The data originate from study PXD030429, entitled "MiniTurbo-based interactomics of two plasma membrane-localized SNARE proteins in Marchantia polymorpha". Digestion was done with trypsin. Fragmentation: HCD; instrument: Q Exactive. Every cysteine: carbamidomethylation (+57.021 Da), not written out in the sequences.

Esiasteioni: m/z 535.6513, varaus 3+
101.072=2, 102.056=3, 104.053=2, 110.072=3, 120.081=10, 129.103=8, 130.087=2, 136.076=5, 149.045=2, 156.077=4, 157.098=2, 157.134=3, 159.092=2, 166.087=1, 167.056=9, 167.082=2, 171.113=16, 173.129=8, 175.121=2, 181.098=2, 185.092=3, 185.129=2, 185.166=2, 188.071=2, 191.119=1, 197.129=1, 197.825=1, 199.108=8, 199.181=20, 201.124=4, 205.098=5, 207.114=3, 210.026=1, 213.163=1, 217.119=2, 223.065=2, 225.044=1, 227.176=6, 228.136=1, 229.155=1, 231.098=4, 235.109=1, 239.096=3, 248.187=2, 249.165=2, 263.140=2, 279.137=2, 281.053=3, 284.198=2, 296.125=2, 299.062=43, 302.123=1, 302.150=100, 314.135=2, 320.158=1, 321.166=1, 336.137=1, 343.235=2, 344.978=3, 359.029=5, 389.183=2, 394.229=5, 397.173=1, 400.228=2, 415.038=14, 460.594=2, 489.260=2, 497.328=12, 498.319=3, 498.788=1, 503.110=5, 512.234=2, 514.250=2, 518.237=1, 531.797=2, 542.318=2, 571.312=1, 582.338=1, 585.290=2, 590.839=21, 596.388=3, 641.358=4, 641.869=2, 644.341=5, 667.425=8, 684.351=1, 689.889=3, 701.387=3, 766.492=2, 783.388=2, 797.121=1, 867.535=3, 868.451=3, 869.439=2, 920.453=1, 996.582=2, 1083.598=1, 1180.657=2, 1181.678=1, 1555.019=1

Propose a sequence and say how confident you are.
LIPTPSETVAVPKPR 0.99

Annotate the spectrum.
- Imm-E, 102.056
- y1, 175.121
- a2, 199.181
- b2, 227.176
- y4^2, 249.165
- y4, 497.328
- y9^2, 498.788
- y10^2, 542.318
- y11^2, 590.839
- y5, 596.388
- y12^2, 641.358
- y6, 667.425
- y13^2, 689.889
- y7, 766.492
- y8, 867.535
- y9, 996.582
- y10, 1083.598
- y11, 1180.657

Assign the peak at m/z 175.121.
mz=175.121; ion=y1; description=the last residue (R), charge 1+

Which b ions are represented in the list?
b2.

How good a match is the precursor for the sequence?
The expected m/z is 535.6505, making the error +1.4 ppm.

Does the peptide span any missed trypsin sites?
Zero missed sites.